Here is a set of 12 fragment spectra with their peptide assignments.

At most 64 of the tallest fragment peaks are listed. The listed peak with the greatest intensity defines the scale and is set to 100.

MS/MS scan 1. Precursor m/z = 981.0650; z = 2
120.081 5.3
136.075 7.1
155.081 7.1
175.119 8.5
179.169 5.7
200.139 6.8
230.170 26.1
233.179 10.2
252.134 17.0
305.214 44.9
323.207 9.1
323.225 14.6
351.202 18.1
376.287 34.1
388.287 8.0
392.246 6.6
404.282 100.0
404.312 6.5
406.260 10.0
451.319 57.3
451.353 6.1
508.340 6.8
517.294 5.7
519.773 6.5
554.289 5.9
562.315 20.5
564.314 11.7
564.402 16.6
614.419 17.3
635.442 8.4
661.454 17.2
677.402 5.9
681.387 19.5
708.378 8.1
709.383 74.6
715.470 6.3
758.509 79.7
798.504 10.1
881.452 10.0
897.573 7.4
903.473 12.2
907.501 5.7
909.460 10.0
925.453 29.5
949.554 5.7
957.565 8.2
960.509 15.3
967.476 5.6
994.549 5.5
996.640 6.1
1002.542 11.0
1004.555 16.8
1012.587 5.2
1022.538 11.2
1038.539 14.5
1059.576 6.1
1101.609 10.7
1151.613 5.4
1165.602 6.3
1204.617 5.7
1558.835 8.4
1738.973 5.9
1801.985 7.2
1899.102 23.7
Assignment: [+304.2071]-VPITQNPC[+45.9877]PPLK[+304.2071]
Match probability: 90%
Fragment annotation:
451.319  y1+
564.402  y2+
661.454  y3+
758.509  y4+
907.501  y5+
1004.555  y6+
404.282  b1+
614.419  b3+
715.470  b4+
957.565  b6+
376.287  a1+
554.289  int PITQN
305.214  tag ion

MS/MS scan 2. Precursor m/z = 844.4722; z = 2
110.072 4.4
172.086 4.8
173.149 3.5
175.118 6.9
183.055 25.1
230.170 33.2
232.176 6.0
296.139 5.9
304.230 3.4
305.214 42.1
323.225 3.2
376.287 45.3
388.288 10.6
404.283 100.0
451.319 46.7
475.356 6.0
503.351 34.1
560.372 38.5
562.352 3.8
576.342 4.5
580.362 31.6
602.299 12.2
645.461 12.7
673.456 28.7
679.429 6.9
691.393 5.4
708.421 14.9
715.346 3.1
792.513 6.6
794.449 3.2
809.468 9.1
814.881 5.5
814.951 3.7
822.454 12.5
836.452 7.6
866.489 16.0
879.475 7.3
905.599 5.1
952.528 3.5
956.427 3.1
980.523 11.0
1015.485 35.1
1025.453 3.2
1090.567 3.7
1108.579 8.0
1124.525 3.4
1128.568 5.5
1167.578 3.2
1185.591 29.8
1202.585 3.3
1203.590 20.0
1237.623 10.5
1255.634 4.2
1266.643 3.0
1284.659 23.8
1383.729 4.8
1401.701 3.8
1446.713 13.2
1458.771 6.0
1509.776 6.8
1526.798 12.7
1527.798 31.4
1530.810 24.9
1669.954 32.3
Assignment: [+304.2071]-VVGIC[+45.9877]GTQEK[+304.2071]
Match probability: 90%
Fragment annotation:
451.319  y1+
580.362  y2+
708.421  y3+
809.468  y4+
866.489  y5+
1015.485  y6+
1128.568  y7+
1185.591  y8+
1284.659  y9+
404.283  b1+
503.351  b2+
560.372  b3+
673.456  b4+
822.454  b5+
879.475  b6+
980.523  b7+
1108.579  b8+
1237.623  b9+
562.352  y2-H2O+
691.393  y3-NH3+
1167.578  y8-H2O+
1266.643  y9-H2O+
1090.567  b8-H2O+
376.287  a1+
475.356  a2+
645.461  a4+
952.528  a7+
305.214  tag ion

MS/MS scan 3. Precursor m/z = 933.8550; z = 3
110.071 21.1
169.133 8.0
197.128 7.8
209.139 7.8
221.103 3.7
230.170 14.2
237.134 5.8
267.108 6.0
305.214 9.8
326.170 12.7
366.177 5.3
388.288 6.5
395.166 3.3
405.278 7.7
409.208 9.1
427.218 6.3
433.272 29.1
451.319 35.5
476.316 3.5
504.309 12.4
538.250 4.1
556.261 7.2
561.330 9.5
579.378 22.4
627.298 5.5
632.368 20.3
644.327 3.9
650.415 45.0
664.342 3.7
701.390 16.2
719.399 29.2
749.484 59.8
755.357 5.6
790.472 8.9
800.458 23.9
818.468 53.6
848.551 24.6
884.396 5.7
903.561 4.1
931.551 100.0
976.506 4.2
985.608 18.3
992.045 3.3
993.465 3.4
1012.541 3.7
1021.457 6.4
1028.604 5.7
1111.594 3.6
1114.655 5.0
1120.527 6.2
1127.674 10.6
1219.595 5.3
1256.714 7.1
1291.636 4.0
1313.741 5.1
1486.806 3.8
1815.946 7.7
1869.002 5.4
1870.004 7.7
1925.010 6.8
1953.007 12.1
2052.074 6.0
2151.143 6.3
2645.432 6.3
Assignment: [+304.2071]-QAGASVLPVETEAQEHVVAQK[+304.2071]
Match probability: 99%
Modifications: a TMTpro tag on the N-terminus and a TMTpro tag on K21
Share of listed intensity explained: 84%
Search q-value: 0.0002
Fragment annotation:
451.319  y1+
579.378  y2+
650.415  y3+
749.484  y4+
848.551  y5+
985.608  y6+
1114.655  y7+
1313.741  y9+
1869.002  y14+
433.272  b1+
504.309  b2+
561.330  b3+
632.368  b4+
719.399  b5+
818.468  b6+
931.551  b7+
1028.604  b8+
1127.674  b9+
1256.714  b10+
1486.806  b12+
976.506  b16++
2151.143  y17-NH3+
1111.594  y18-NH3++
701.390  b5-H2O+
800.458  b6-H2O+
405.278  a1+
476.316  a2+
790.472  a6+
903.561  a7+
169.133  int PV-CO
197.128  int PV
209.139  int HV-CO
237.134  int HV
267.108  int EH
326.170  int PVE
366.177  int EHV
395.166  int QEH
427.218  int PVET
556.261  int PVETE
627.298  int PVETEA
110.071  Imm-H
305.214  tag ion
1870.004  y14+ 13C

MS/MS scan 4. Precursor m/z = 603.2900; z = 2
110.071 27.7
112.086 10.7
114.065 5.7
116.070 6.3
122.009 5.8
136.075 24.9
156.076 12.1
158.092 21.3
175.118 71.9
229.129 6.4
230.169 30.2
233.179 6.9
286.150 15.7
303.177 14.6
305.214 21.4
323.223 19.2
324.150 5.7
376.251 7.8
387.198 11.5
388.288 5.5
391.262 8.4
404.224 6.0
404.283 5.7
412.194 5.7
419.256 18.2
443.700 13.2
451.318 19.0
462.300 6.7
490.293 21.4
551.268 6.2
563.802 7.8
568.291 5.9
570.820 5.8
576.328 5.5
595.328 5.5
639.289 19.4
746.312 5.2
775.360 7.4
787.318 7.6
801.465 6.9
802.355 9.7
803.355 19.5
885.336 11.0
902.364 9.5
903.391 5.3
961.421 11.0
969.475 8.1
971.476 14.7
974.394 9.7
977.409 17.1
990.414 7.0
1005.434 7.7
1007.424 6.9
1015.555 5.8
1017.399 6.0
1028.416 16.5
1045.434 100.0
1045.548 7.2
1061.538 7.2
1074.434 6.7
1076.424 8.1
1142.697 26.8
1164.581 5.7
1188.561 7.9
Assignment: [+304.2071]-NAC[+45.9877]YTGAR
Match probability: 90%
Fragment annotation:
175.118  y1+
303.177  y3+
404.224  y4+
787.318  y7+
419.256  b1+
490.293  b2+
639.289  b3+
802.355  b4+
903.391  b5+
158.092  y1-NH3+
229.129  y2-NH3+
286.150  y3-NH3+
387.198  y4-NH3+
391.262  a1+
462.300  a2+
112.086  Imm-R-NH3
136.075  Imm-Y
305.214  tag ion

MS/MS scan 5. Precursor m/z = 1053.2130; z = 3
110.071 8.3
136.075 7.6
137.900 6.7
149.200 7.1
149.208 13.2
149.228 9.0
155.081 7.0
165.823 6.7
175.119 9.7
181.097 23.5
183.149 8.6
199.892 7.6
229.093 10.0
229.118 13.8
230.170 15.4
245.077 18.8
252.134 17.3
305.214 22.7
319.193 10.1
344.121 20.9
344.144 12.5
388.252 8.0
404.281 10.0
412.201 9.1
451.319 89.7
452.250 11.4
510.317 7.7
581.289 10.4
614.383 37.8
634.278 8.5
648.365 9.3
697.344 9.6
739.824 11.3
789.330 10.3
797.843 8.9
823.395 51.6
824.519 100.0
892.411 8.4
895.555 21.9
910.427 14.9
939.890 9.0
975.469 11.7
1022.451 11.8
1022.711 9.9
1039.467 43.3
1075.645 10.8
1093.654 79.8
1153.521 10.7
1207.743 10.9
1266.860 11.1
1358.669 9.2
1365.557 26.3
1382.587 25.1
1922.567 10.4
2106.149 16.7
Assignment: [+304.2071]-M[+15.9949]ENQSENNDIDEVIIPTAPLYK[+304.2071]
Match probability: 99%
Modifications: a TMTpro tag on the N-terminus, oxidation on M1 and a TMTpro tag on K22
Share of listed intensity explained: 68%
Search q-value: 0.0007
Fragment annotation:
451.319  y1+
614.383  y2+
824.519  y4+
895.555  y5+
1093.654  y7+
452.250  b1+
581.289  b2+
823.395  b4+
910.427  b5+
1039.467  b6+
1153.521  b7+
1382.587  b9+
1075.645  y7-H2O+
892.411  b5-H2O+
975.469  b6-CH4SO+
1022.451  b6-NH3+
1365.557  b9-NH3+
229.093  int NN
229.118  int DI
245.077  int DE
344.121  int NND
344.144  int DID
136.075  Imm-Y
305.214  tag ion

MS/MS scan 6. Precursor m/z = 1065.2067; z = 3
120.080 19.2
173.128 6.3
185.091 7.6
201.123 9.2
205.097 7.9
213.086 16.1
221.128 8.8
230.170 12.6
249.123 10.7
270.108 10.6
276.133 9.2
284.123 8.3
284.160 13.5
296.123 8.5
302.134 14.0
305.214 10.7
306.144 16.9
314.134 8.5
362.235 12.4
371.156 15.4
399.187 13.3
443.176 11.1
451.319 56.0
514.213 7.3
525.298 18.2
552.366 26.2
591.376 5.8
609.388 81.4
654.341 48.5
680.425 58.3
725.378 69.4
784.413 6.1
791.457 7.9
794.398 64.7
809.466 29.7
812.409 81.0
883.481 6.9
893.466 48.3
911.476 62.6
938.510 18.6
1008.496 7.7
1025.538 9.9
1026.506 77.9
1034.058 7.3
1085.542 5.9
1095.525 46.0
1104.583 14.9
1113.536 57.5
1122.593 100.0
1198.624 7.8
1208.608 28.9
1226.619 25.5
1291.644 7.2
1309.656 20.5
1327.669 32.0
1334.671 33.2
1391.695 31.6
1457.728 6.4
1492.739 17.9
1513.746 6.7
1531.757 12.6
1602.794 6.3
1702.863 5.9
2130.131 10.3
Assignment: [+304.2071]-GYEASVDSLTFGAVTGPDPSEEAGTK[+304.2071]
Match probability: 99%
Modifications: a TMTpro tag on the N-terminus and a TMTpro tag on K26
Share of listed intensity explained: 95%
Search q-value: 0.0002
Fragment annotation:
451.319  y1+
552.366  y2+
609.388  y3+
680.425  y4+
809.466  y5+
938.510  y6+
1025.538  y7+
1122.593  y8+
1334.671  y10+
1391.695  y11+
1492.739  y12+
362.235  b1+
525.298  b2+
654.341  b3+
725.378  b4+
812.409  b5+
911.476  b6+
1026.506  b7+
1113.536  b8+
1226.619  b9+
1327.669  b10+
1531.757  b12+
1602.794  b13+
591.376  y3-H2O+
791.457  y5-H2O+
1104.583  y8-H2O+
794.398  b5-H2O+
893.466  b6-H2O+
1008.496  b7-H2O+
1095.525  b8-H2O+
1208.608  b9-H2O+
1309.656  b10-H2O+
1513.746  b12-H2O+
784.413  a5+
883.481  a6+
1085.542  a8+
1198.624  a9+
173.128  int SL-CO
185.091  int PS
201.123  int SL
205.097  int FG
213.086  int PD
221.128  int TF-CO
249.123  int TF
270.108  int GPD
276.133  int FGA
284.123  int SVD-H2O
296.123  int PSE-H2O
302.134  int SVD
306.144  int TFG
314.134  int PSE
371.156  int TGPD
443.176  int PSEE
514.213  int PSEEA
120.080  Imm-F
305.214  tag ion

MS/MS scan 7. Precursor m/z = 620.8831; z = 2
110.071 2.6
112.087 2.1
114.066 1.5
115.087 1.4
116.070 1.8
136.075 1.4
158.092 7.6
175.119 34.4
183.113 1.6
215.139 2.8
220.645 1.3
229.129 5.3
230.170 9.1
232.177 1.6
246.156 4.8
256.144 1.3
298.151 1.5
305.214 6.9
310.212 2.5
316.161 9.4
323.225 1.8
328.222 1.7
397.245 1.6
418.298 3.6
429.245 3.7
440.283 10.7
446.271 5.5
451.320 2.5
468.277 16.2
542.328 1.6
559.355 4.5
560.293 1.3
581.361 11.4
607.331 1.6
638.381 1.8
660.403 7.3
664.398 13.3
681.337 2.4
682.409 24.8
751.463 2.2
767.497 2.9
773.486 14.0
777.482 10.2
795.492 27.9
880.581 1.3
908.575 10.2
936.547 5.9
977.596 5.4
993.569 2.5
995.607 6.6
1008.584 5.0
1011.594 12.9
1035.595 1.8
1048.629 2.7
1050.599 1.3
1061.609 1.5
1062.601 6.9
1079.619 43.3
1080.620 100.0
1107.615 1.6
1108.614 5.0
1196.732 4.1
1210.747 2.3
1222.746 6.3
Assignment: [+304.2071]-YLTLLSAR
Match probability: 99%
Modifications: a TMTpro tag on the N-terminus
Share of listed intensity explained: 52%
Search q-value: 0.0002
Fragment annotation:
175.119  y1+
246.156  y2+
446.271  y4+
559.355  y5+
660.403  y6+
773.486  y7+
468.277  b1+
581.361  b2+
682.409  b3+
795.492  b4+
908.575  b5+
995.607  b6+
158.092  y1-NH3+
229.129  y2-NH3+
316.161  y3-NH3+
429.245  y4-NH3+
542.328  y5-NH3+
664.398  b3-H2O+
777.482  b4-H2O+
977.596  b6-H2O+
1048.629  b7-H2O+
440.283  a1+
767.497  a4+
880.581  a5+
215.139  int LT
310.212  int LTL-H2O
328.222  int LTL
112.087  Imm-R-NH3
136.075  Imm-Y
305.214  tag ion

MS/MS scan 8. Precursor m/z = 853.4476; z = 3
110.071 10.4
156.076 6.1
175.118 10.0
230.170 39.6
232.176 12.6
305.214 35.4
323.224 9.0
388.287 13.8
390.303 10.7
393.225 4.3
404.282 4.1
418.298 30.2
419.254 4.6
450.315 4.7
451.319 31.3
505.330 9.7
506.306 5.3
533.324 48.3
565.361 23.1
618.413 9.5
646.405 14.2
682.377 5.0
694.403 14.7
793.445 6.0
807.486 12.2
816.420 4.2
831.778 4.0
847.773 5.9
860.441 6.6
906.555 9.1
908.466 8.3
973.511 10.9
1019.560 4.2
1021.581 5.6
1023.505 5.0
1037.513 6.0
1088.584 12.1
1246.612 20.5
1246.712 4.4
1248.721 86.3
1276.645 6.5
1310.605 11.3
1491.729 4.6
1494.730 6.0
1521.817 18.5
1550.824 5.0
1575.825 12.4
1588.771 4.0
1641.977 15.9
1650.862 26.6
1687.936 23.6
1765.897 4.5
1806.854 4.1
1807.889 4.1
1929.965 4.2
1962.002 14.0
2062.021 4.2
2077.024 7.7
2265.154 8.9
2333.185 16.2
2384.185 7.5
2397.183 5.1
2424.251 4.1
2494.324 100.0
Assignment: [+304.2071]-LDLM[+15.9949]DEGTDARDVLENK[+304.2071]
Match probability: 99%
Modifications: a TMTpro tag on the N-terminus, oxidation on M4 and a TMTpro tag on K17
Share of listed intensity explained: 56%
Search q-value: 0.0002
Fragment annotation:
451.319  y1+
565.361  y2+
694.403  y3+
807.486  y4+
906.555  y5+
1021.581  y6+
1248.721  y8+
682.377  y9++
1521.817  y11+
1650.862  y12+
1765.897  y13+
418.298  b1+
533.324  b2+
646.405  b3+
793.445  b4+
908.466  b5+
1037.513  b6+
1310.605  b9+
1962.002  y15-CH4SO+
2077.024  y16-CH4SO+
973.511  b6-CH4SO+
1246.612  b9-CH4SO+
1588.771  b12-CH4SO+
1929.965  b15-CH4SO+
390.303  a1+
505.330  a2+
618.413  a3+
847.773  precursor-NH3+++
305.214  tag ion

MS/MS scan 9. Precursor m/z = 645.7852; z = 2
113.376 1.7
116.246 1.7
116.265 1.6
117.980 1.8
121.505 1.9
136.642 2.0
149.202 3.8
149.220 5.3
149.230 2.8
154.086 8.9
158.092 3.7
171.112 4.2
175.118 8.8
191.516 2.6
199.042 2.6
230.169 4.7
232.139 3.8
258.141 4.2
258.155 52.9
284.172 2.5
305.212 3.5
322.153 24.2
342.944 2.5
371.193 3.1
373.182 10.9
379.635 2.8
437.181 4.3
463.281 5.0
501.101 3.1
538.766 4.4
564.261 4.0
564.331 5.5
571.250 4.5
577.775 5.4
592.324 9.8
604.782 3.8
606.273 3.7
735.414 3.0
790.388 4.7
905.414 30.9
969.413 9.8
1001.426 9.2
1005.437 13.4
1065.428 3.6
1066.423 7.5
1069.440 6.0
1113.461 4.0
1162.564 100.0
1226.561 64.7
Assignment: [+304.2071]-SAEM[+15.9949]DDM[+15.9949]R
Match probability: 90%
Modifications: a TMTpro tag on the N-terminus, oxidation on M4 and oxidation on M7
Share of listed intensity explained: 36%
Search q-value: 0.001
Fragment annotation:
175.118  y1+
322.153  y2+
437.181  y3+
463.281  b2+
592.324  b3+
969.413  b6+
158.092  y1-NH3+
258.155  y2-CH4SO+
373.182  y3-CH4SO+
790.388  b5-CH4SO+
905.414  b6-CH4SO+
564.331  a3+
305.212  tag ion

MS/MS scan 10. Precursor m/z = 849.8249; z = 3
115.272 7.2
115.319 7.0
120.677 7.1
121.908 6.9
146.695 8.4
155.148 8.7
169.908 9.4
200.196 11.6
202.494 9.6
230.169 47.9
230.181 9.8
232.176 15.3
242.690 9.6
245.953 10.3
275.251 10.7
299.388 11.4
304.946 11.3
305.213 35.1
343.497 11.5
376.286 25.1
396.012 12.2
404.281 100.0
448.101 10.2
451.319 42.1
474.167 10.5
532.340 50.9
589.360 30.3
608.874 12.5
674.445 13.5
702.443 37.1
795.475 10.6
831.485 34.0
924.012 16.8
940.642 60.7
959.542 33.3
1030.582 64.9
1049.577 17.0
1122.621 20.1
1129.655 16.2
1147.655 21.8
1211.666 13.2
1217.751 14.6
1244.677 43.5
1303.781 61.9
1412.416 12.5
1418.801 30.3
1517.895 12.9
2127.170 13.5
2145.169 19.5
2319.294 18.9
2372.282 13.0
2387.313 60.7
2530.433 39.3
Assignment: [+304.2071]-VQGLEQAVDSFEGK[+304.2071]K[+304.2071]
Match probability: 99%
Modifications: a TMTpro tag on the N-terminus, a TMTpro tag on K14 and a TMTpro tag on K15
Share of listed intensity explained: 57%
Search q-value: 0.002
Fragment annotation:
451.319  y1+
940.642  y3+
608.874  y5++
1303.781  y6+
1418.801  y7+
404.281  b1+
532.340  b2+
589.360  b3+
702.443  b4+
831.485  b5+
959.542  b6+
1030.582  b7+
1129.655  b8+
1244.677  b9+
2127.170  y14-NH3+
376.286  a1+
674.445  a4+
305.213  tag ion

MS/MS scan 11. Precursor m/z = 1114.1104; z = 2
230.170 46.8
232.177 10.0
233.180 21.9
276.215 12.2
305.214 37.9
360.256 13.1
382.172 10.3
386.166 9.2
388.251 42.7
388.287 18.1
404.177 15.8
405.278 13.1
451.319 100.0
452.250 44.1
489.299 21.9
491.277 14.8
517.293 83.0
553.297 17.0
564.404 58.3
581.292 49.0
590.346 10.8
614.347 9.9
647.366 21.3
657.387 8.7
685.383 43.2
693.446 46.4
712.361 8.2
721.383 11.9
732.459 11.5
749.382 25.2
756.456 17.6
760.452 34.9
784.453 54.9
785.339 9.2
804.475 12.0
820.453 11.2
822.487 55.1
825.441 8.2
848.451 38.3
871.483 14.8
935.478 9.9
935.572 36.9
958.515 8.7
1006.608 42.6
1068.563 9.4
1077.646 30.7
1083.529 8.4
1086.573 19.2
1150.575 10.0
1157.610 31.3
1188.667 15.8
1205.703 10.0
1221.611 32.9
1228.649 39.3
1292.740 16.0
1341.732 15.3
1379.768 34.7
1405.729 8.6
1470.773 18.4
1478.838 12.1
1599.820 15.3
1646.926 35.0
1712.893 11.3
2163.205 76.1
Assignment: [+304.2071]-M[+15.9949]EPAVSSQAAIEELK[+304.2071]
Match probability: 99%
Modifications: a TMTpro tag on the N-terminus, oxidation on M1 and a TMTpro tag on K15
Share of listed intensity explained: 70%
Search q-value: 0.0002
Fragment annotation:
451.319  y1+
564.404  y2+
693.446  y3+
822.487  y4+
935.572  y5+
1006.608  y6+
1077.646  y7+
1205.703  y8+
1292.740  y9+
1379.768  y10+
1478.838  y11+
1646.926  y13+
452.250  b1+
581.292  b2+
749.382  b4+
848.451  b5+
935.478  b6+
1150.575  b8+
1221.611  b9+
1405.729  b11+
804.475  y4-H2O+
517.293  b2-CH4SO+
614.347  b3-CH4SO+
685.383  b4-CH4SO+
784.453  b5-CH4SO+
871.483  b6-CH4SO+
958.515  b7-CH4SO+
1086.573  b8-CH4SO+
1157.610  b9-CH4SO+
1228.649  b10-CH4SO+
1341.732  b11-CH4SO+
1470.773  b12-CH4SO+
1599.820  b13-CH4SO+
1712.893  b14-CH4SO+
553.297  a2+
721.383  a4+
820.453  a5+
305.214  tag ion

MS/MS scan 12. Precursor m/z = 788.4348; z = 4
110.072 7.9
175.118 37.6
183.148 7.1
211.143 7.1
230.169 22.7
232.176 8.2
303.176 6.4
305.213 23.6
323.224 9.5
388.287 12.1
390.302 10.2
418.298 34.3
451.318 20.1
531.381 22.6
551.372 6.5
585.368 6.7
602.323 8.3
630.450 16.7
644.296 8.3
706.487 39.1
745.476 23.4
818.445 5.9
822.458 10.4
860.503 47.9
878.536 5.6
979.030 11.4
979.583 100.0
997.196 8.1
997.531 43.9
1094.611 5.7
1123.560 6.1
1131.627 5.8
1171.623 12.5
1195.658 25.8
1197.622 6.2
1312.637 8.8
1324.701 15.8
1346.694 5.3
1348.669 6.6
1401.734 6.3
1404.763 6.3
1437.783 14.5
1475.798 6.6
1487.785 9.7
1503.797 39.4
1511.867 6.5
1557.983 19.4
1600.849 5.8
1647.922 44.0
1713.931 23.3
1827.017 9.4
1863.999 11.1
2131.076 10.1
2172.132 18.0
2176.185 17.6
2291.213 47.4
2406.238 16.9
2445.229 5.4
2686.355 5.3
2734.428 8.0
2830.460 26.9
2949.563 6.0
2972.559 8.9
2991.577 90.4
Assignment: [+304.2071]-LLVDDDRGVSEPLLETDTGDK[+304.2071]VR
Match probability: 99%
Modifications: a TMTpro tag on the N-terminus and a TMTpro tag on K21
Share of listed intensity explained: 62%
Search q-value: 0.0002
Fragment annotation:
175.118  y1+
706.487  y3+
878.536  y5+
979.583  y6+
1094.611  y7+
1195.658  y8+
1324.701  y9+
1437.783  y10+
1647.922  y12+
1863.999  y14+
2176.185  y17+
2291.213  y18+
2406.238  y19+
418.298  b1+
531.381  b2+
630.450  b3+
745.476  b4+
860.503  b5+
1131.627  b7+
1503.797  b11+
1600.849  b12+
1713.931  b13+
1827.017  b14+
2172.132  b17+
2445.229  b20+
1171.623  b8-NH3+
390.302  a1+
1475.798  a11+
183.148  int PL-CO
211.143  int PL
305.213  tag ion

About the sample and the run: Taxonomy: Mus musculus. Tissue pulverised in liquid nitrogen; whole-tissue lysate in Laemmli buffer or low-soluble fraction after SDS/water washes; S-Trap trypsin digestion, TMT16plex labelling, high-pH RP fractionation; nano-LC C18 on Orbitrap Fusion Lumos, positive DDA. The digest was prepared with trypsin. The instrument in this experiment was Orbitrap Fusion Lumos.